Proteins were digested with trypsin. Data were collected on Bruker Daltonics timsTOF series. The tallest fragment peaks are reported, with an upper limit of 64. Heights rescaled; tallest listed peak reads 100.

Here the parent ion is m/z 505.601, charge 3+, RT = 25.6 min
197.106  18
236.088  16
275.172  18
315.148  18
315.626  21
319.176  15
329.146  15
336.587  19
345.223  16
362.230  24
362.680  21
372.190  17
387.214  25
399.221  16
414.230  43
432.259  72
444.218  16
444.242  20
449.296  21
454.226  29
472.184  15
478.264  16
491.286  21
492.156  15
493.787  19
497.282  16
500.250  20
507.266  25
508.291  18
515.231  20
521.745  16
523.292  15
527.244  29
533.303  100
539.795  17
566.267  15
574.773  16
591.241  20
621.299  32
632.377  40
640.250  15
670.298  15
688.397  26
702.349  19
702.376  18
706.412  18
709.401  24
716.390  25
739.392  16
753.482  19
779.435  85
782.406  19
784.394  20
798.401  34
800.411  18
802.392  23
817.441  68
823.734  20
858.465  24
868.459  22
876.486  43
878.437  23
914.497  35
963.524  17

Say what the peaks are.
345.223: y3 | 432.259: y4 | 533.303: y5 | 621.299: b6-H2O | 632.377: y6 | 779.435: y7 | 876.486: y8 | 963.524: y9

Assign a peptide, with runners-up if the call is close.
PNDPKSPFVTSGIR
Est. probability: 99%

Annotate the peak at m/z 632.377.
The peak at m/z 632.377 comes from y6, that is, the last 6 residues (VTSGIR), charge 1+.